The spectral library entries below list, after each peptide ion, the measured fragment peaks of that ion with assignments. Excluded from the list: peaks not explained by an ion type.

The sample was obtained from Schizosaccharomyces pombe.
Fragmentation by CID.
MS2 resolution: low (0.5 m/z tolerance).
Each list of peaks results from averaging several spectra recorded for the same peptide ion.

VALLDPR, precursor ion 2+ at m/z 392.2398
143.20   4 (a2)
171.10   13 (b2)
175.20   3 (y1)
272.20   100 (y2)
284.20   9 (b3)
307.20   13 (y5++)
484.30   4 (a5)
494.30   3 (b5-H2O)
500.30   20 (y4)
512.30   58 (b5)
513.30   2 (b5 isotope)
613.30   51 (y5)
614.40   2 (y5 isotope)
684.40   4 (y6)
Estimated confidence: near certain, 99%

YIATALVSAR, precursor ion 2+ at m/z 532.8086
246.20   5 (y2)
249.20   28 (a2)
277.20   19 (b2)
333.10   20 (y3)
348.20   5 (b3)
431.30   3 (b4-H2O)
432.30   19 (y4)
449.20   5 (b4)
520.40   23 (b5)
523.60   63 (precursor-H2O++)
545.30   23 (y5)
615.40   7 (b6-H2O)
616.40   14 (y6)
633.40   12 (b6)
714.40   6 (b7-H2O)
717.40   17 (y7)
732.30   12 (b7)
770.50   3 (y8-H2O)
788.50   100 (y8)
789.50   5 (y8 isotope)
819.40   5 (b8)
Estimated confidence: near certain, 99%

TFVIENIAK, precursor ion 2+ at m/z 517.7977
221.20   31 (a2)
249.10   28 (b2)
348.20   13 (b3)
433.30   3 (a4)
445.30   5 (y4)
446.20   2 (y4 isotope)
461.20   5 (b4)
508.70   36 (precursor-H2O++)
574.30   16 (y5)
575.40   3 (y5 isotope)
687.40   49 (y6)
688.40   6 (y6 isotope)
786.40   100 (y7)
787.60   13 (y7 isotope)
817.40   2 (b7)
Estimated confidence: near certain, 99%